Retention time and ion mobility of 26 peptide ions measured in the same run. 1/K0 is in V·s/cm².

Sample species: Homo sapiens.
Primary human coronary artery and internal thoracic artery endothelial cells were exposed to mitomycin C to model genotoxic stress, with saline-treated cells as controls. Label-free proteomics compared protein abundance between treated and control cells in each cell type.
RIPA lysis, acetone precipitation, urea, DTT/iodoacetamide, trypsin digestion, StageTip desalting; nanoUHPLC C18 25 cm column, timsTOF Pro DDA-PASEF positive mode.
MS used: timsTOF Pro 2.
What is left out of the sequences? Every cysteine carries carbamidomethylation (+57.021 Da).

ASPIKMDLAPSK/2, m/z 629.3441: 22.2 min, 1/K0 0.936
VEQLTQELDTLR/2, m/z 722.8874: 39.5 min, 1/K0 1.006
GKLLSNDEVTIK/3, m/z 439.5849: 20.3 min, 1/K0 0.738
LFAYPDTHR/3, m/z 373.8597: 18.3 min, 1/K0 0.706
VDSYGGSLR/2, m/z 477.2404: 11.1 min, 1/K0 0.810
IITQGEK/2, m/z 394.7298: 7.0 min, 1/K0 0.736
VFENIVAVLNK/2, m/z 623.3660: 49.8 min, 1/K0 0.936
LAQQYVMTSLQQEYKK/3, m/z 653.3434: 29.7 min, 1/K0 0.927
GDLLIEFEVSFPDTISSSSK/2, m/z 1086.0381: 60.9 min, 1/K0 1.207
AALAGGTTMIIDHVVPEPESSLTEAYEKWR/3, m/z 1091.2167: 54.4 min, 1/K0 1.175
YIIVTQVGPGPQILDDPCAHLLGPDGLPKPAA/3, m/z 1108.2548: 57.8 min, 1/K0 1.087
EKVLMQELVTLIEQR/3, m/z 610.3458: 60.3 min, 1/K0 0.867
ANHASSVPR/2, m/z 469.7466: 5.5 min, 1/K0 0.808
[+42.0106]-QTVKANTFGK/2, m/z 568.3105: 20.9 min, 1/K0 0.931
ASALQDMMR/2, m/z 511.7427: 24.9 min, 1/K0 0.815
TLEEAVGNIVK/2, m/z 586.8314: 33.0 min, 1/K0 0.893
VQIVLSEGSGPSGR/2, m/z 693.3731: 23.5 min, 1/K0 0.975
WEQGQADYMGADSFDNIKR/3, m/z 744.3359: 30.3 min, 1/K0 0.965
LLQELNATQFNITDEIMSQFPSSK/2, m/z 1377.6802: 60.6 min, 1/K0 1.351
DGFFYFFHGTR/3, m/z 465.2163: 51.2 min, 1/K0 0.770
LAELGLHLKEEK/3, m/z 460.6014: 22.4 min, 1/K0 0.767
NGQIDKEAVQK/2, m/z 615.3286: 6.9 min, 1/K0 0.906
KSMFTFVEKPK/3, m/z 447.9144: 22.2 min, 1/K0 0.760
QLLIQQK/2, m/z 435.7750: 16.3 min, 1/K0 0.802
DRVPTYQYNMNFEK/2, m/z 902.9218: 26.9 min, 1/K0 1.059
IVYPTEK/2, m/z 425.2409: 12.7 min, 1/K0 0.766